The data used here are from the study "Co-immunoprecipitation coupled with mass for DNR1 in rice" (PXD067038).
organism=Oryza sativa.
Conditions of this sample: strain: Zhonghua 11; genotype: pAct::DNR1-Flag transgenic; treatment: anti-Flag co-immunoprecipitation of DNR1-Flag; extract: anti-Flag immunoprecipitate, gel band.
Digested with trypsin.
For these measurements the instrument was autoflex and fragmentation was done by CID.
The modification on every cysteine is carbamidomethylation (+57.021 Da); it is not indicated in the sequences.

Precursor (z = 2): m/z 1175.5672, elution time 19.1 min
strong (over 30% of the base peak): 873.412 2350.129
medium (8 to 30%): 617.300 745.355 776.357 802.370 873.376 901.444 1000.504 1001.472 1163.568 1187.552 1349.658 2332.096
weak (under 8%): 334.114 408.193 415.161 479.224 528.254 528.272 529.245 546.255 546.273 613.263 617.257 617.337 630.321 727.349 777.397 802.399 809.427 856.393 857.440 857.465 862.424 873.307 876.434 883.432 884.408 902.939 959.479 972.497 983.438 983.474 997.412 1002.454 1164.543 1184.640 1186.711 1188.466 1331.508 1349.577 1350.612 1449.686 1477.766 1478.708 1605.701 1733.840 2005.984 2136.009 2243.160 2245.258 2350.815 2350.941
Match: DVMSLAQGVVYWQPPEAAM[Oxidation]NK
P(correct): 99%
Chemical formula: C104H160N26O32S2; Mass error: +2.8 ppm; Share of listed intensity explained: 74%; Bond coverage: 14 of 20; Source protein: Os01g0178000 protein (P0509B06.2-1, A2ZPW5); Protein's organism: Oryza sativa; Measured neutral mass: 2349.120 Da
Ion assignments: y3 at 408.193, b4-H2O at 415.161, y4 at 479.224, b5-H2O at 528.254, b5 at 546.255, internal PPEAAM[Oxidation] at 613.263, b6 at 617.300, b7-H2O at 727.349, b7 at 745.355, y7 at 776.357, b8 at 802.370, y8-NH3 at 856.393, y8 at 873.412, b9-H2O at 883.432, b9-NH3 at 884.408, b9 at 901.444, y16++ at 902.939, y17++ at 959.479, b10-NH3 at 983.474, b10 at 1000.504, y9 at 1001.472, b11 at 1163.568, y10 at 1187.552, b12 at 1349.658, y11 at 1350.612, y12 at 1449.686, y15 at 1733.840, y19 at 2136.009, precursor at 2350.129